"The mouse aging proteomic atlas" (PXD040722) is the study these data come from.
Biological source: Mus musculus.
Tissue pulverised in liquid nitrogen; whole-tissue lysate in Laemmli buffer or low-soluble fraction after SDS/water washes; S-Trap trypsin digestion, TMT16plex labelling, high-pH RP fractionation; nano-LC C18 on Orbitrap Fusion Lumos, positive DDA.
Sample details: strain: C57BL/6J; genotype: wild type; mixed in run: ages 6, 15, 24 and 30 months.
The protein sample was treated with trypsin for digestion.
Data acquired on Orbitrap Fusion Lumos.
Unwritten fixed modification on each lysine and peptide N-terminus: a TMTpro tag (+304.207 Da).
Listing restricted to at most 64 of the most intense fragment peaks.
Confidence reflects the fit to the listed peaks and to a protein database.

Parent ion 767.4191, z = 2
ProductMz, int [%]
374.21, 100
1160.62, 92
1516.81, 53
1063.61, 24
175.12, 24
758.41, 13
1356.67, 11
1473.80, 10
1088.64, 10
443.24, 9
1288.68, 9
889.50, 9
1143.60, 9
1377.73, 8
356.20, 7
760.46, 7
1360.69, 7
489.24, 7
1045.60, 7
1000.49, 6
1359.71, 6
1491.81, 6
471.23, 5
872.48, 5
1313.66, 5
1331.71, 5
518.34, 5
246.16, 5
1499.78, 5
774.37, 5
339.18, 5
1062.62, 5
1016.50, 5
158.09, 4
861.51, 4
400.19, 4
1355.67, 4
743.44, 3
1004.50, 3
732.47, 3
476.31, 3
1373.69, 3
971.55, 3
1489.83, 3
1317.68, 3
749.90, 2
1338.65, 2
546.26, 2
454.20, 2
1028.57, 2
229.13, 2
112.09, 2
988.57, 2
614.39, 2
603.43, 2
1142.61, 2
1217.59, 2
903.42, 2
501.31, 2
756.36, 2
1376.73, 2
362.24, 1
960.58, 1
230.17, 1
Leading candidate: GRLEEVGN[+0.9840]QAR
How sure: secure, 99%
Theoretical neutral mass: 1532.8232 Da | Error: +0.3 ppm | Bonds covered: 10 of 10 | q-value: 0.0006 | Protein: Apolipoprotein E (Apoe, P08226) | Position in protein: 226-236 | Species: Mus musculus | Order not fixed by the main ion series: none
What each peak is: [(112.09, "imm(R-NH3)"), (158.09, "y1-NH3"), (175.12, "y1"), (229.13, "y2-NH3"), (246.16, "y2"), (356.20, "y3-H2O"), (362.24, "b1"), (374.21, "y3"), (471.23, "y4-H2O"), (489.24, "y4"), (501.31, "b2-NH3"), (518.34, "b2"), (546.26, "y5"), (603.43, "a3"), (614.39, "b3-NH3"), (732.47, "a4"), (743.44, "b4-NH3"), (756.36, "y7-H2O"), (758.41, "prec-H2O++"), (760.46, "b4"), (774.37, "y7"), (861.51, "a5"), (872.48, "b5-NH3"), (889.50, "b5"), (903.42, "y8"), (960.58, "a6"), (971.55, "b6-NH3"), (988.57, "b6"), (1016.50, "y9"), (1028.57, "b7-NH3"), (1045.60, "b7"), (1142.61, "b8-H2O"), (1143.60, "b8-NH3"), (1160.62, "b8"), (1288.68, "b9"), (1359.71, "b10")]